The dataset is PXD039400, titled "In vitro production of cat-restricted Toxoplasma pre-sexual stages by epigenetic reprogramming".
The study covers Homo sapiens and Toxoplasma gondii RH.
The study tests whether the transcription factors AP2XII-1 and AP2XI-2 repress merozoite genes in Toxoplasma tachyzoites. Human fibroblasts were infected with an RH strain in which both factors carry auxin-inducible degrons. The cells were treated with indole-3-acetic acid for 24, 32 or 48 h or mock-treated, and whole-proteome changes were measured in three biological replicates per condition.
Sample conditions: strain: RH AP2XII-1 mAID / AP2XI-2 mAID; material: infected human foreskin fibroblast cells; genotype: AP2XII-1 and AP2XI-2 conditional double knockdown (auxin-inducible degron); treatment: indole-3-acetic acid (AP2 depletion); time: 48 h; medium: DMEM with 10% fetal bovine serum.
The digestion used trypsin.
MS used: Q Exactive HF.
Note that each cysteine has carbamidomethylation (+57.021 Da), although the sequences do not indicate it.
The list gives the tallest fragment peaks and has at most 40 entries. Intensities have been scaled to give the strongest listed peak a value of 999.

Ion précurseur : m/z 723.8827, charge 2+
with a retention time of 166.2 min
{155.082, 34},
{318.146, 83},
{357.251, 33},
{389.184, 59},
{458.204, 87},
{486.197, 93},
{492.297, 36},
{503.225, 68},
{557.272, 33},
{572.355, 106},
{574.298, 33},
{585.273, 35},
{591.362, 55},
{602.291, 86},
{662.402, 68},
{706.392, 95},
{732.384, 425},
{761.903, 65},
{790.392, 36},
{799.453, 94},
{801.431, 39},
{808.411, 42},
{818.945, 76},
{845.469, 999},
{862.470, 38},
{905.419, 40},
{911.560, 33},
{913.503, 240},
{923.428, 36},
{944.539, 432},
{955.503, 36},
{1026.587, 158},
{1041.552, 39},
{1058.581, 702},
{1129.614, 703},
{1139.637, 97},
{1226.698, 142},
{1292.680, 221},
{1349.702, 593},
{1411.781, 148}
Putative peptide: PGYANVLCGLVQR
Match confidence: near certain, 99%
Alternatives: -
Formula: C63H103N19O18S; Calculated mass: 1445.7449 Da; Precursor mass error: +4.1 ppm; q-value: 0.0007; From protein: Pyrophosphate--fructose 6-phosphate 1-phosphotransferase (BN1205_067980, B9Q857); Residues: 687-699; Protein's organism: Toxoplasma gondii; Order not fixed by the main ion series: G9-R13
Assigned peaks: 155.082: b2+, 318.146: b3+, 389.184: b4+, 486.197: b5-NH3+, 503.225: b5+, 572.355: y5+, 574.298: a6+, 585.273: b6-NH3+, 602.291: b6+, 732.384: y6+, 845.469: y7+, 944.539: y8+, 1041.552: y9-NH3+, 1058.581: y9+, 1129.614: y10+, 1292.680: y11+, 1349.702: y12+